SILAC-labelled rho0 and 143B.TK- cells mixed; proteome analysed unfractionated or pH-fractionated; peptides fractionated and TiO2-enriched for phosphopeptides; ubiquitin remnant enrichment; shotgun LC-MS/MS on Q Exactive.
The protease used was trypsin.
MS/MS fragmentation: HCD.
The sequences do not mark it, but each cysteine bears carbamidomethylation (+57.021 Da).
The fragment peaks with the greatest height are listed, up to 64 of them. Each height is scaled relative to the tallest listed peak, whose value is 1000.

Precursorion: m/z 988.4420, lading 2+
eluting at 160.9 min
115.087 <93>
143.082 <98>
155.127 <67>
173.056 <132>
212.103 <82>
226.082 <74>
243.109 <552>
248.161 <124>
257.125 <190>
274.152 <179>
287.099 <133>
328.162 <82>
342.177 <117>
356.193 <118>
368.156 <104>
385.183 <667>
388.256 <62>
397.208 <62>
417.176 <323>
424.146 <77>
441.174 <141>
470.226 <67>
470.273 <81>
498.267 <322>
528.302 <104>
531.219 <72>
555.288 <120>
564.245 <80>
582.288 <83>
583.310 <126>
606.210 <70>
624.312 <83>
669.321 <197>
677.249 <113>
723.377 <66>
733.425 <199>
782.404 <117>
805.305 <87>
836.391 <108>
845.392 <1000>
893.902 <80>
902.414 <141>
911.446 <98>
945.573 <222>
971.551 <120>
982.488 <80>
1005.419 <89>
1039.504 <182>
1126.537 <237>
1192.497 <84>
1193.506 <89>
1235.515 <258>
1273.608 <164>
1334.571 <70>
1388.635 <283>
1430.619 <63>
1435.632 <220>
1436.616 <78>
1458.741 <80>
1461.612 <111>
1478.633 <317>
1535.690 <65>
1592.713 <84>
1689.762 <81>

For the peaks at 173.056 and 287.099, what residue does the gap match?
The gap comes to 114.043. The residue that fits is asparagine (N), residue mass 114.043.

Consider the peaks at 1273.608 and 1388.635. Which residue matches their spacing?
Observed difference: 115.027. Matching residue: aspartate (D). Residue mass: 115.027.

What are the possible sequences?
1. (+43.01)-ENPGFDFSGAEISGNYTK (confidence 99%)

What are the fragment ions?
y16++ at 845.392, int PGFD at 417.176, y13 at 1388.635, y11 at 1126.537, y6 at 669.321, y10 at 1039.504, y12 at 1273.608, y17++ at 902.414, b4 at 441.174, b2 at 287.099, b1 at 173.056, y2 at 248.161, y7 at 782.404, y16-H2O++ at 836.391, y8 at 911.446, y15 at 1592.713, y5 at 582.288, y16 at 1689.762, y9 at 982.488, y17-NH3++ at 893.902, int PGFDF at 564.245, b4-NH3 at 424.146, y14 at 1535.690

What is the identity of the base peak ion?
The peak at m/z 845.392 belongs to y16++, i.e. the last 16 residues (PGFDFSGAEISGNYTK), charge 2+.

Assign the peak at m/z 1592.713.
The ion y15 accounts for m/z 1592.713: the last 15 residues (GFDFSGAEISGNYTK), charge 1+.

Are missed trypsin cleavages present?
Missed sites: 0.

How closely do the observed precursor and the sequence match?
The calculated value is m/z 988.4371, and the resulting error is +5.0 ppm.